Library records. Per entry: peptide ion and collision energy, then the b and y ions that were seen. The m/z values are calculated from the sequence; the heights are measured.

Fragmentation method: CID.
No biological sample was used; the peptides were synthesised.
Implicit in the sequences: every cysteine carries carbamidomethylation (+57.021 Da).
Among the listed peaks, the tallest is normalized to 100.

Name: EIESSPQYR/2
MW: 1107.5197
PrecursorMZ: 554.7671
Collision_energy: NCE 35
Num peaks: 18
175.119 3 y1
243.134 6 b2
282.150 3 y4²⁺
338.182 10 y2
369.182 1 y6²⁺
372.177 4 b3
433.704 9 y7²⁺
459.209 3 b4
466.241 3 y3
490.246 1 y8²⁺
563.294 100 y4
643.293 1 b6
650.326 41 y5
737.358 31 y6
771.352 1 b7
866.400 25 y7
934.415 2 b8
979.484 1 y8

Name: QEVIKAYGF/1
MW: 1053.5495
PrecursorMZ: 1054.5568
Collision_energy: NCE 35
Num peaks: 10
357.177 21 b3
457.208 2 y4
470.261 12 b4
585.303 55 y5
598.356 14 b5
669.393 51 b6
698.387 39 y6
797.456 19 y7
832.456 100 b7
889.478 46 b8

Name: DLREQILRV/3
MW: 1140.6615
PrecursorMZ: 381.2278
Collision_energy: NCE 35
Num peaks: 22
118.086 3 y1
137.597 1 y2²⁺
193.113 1 b3²⁺
194.139 1 y3²⁺
229.118 13 b2
250.681 5 y4²⁺
257.635 3 b4²⁺
274.187 6 y2
314.711 2 y5²⁺
321.664 16 b5²⁺
385.219 1 b3
387.271 50 y3
434.748 1 b7²⁺
457.283 100 y7²⁺
500.355 23 y4
512.799 6 b8²⁺
513.825 6 y8²⁺
514.262 6 b4
628.414 1 y5
642.321 14 b5
755.405 1 b6
757.457 1 y6

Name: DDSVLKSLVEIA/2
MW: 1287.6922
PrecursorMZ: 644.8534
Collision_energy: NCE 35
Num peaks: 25
203.139 3 y2
231.061 1 b2
318.093 1 b3
332.182 4 y3
373.190 1 b7²⁺
380.234 1 y7²⁺
417.162 3 b4
431.250 4 y4
479.266 2 b9²⁺
486.310 1 y9²⁺
530.246 8 b5
543.787 25 b10²⁺
544.334 8 y5
600.330 100 b11²⁺
631.366 3 y6
658.341 3 b6
745.373 1 b7
759.461 4 y7
858.457 9 b8
872.545 6 y8
957.525 16 b9
971.614 1 y9
1058.646 1 y10
1086.568 42 b10
1199.652 1 b11

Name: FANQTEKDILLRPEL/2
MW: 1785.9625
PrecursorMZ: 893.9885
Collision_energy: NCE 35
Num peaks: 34
261.145 1 y2
333.156 3 b3
358.197 20 y3
410.203 1 b7²⁺
427.279 1 y7²⁺
461.214 7 b4
514.298 65 y4
524.259 1 b9²⁺
562.262 6 b5
613.361 2 y10²⁺
627.382 49 y5
637.343 1 b11²⁺
691.305 14 b6
715.394 100 b12²⁺
727.914 7 y12²⁺
740.466 84 y6
784.936 69 y13²⁺
819.400 20 b7
820.454 39 y14²⁺
828.441 77 b14²⁺
853.551 74 y7
934.427 37 b8
968.578 79 y8
1047.510 29 b9
1096.672 67 y9
1160.595 22 b10
1225.715 46 y10
1273.679 33 b11
1326.763 43 y11
1429.780 32 b12
1454.821 4 y12
1526.833 1 b13
1568.864 2 y13
1639.901 1 y14

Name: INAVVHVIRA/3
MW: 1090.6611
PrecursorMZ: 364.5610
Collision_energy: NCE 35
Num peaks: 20
180.124 1 y3²⁺
228.134 12 b2
246.156 1 y2
298.187 4 y5²⁺
299.171 2 b3
317.687 2 b6²⁺
347.722 25 y6²⁺
359.240 4 y3
397.256 12 y7²⁺
398.240 1 b4
423.763 1 b8²⁺
432.774 77 y8²⁺
458.309 4 y4
489.796 100 y9²⁺
497.308 1 b5
595.367 2 y5
634.367 1 b6
694.436 2 y6
733.436 1 b7
793.504 1 y7

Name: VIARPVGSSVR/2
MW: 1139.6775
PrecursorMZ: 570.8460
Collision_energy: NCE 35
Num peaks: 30
175.119 10 y1
213.160 11 b2
253.140 1 y5²⁺
269.179 1 b5²⁺
274.187 3 y2
284.197 3 b3
302.674 1 y6²⁺
347.224 1 b7²⁺
351.201 4 y7²⁺
361.219 2 y3
390.740 1 b8²⁺
429.251 4 y8²⁺
434.256 2 b9²⁺
440.298 31 b4
448.251 4 y4
464.770 9 y9²⁺
483.790 5 b10²⁺
505.273 12 y5
521.312 5 y10²⁺
537.351 2 b5
604.341 4 y6
636.419 5 b6
693.441 4 b7
701.394 100 y7
780.473 7 b8
857.495 1 y8
867.505 19 b9
928.532 1 y9
966.573 29 b10
1041.616 1 y10

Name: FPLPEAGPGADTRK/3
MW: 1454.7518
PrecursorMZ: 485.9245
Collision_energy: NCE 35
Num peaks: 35
147.113 1 y1
152.111 1 y2²⁺
202.634 2 y3²⁺
245.128 12 b2
260.148 1 y4²⁺
295.666 2 y5²⁺
303.214 1 y2
324.177 1 y6²⁺
358.213 11 b3
372.704 12 y7²⁺
401.214 6 y8²⁺
404.262 22 y3
436.733 58 y9²⁺
455.265 2 b4
501.254 4 y10²⁺
519.289 6 y4
549.781 100 y11²⁺
584.308 3 b5
590.326 3 y5
606.323 69 y12²⁺
647.347 6 y6
654.849 41 y13²⁺
655.330 41 b13²⁺
655.345 41 b6
712.366 6 b7
744.400 8 y7
801.421 2 y8
809.419 1 b8
866.441 3 b9
872.458 2 y9
937.478 1 b10
1001.501 1 y10
1052.505 1 b11
1098.554 1 y11
1153.552 1 b12

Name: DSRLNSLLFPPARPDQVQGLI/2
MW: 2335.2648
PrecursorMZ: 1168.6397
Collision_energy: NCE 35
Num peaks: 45
359.167 1 b3
430.266 1 y4
472.251 1 b4
529.334 1 y5
572.311 1 b10²⁺
586.294 1 b5
597.336 1 y11²⁺
656.356 1 b12²⁺
657.393 3 y6
673.326 1 b6
719.396 1 y13²⁺
734.407 5 b13²⁺
772.420 1 y7
782.933 29 b14²⁺
786.410 2 b7
832.480 7 y15²⁺
840.447 100 b15²⁺
869.473 2 y8
875.996 1 y16²⁺
899.495 6 b8
904.476 5 b16²⁺
954.010 1 b17²⁺
989.560 4 y18²⁺
1018.040 2 b18²⁺
1025.574 2 y9
1046.550 29 b19²⁺
1046.563 29 b9
1067.610 5 y19²⁺
1096.611 3 y10
1103.092 26 b20²⁺
1143.616 2 b10
1193.664 2 y11
1240.668 1 b11
1290.716 26 y12
1311.706 2 b12
1437.785 6 y13
1467.807 1 b13
1550.869 3 y14
1564.859 1 b14
1663.953 4 y15
1679.886 5 b15
1750.985 2 y16
1807.945 1 b16
1865.028 1 y17
1978.112 1 y18

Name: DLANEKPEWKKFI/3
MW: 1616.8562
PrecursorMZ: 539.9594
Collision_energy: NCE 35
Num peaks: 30
204.136 1 y3²⁺
229.118 13 b2
268.184 1 y4²⁺
279.170 2 y2
300.155 3 b3
336.172 1 b6²⁺
361.223 12 y5²⁺
407.265 2 y3
414.198 1 b4
474.271 4 y7²⁺
535.360 1 y4
542.259 1 b9²⁺
543.241 1 b5
602.840 9 y9²⁺
606.306 1 b10²⁺
659.861 27 y10²⁺
670.354 4 b11²⁺
671.336 1 b6
695.380 100 y11²⁺
721.440 2 y5
743.888 3 b12²⁺
751.922 1 y12²⁺
768.389 1 b7
850.482 1 y6
897.431 5 b8
947.535 4 y7
1075.630 1 y8
1083.510 1 b9
1204.672 1 y9
1211.605 1 b10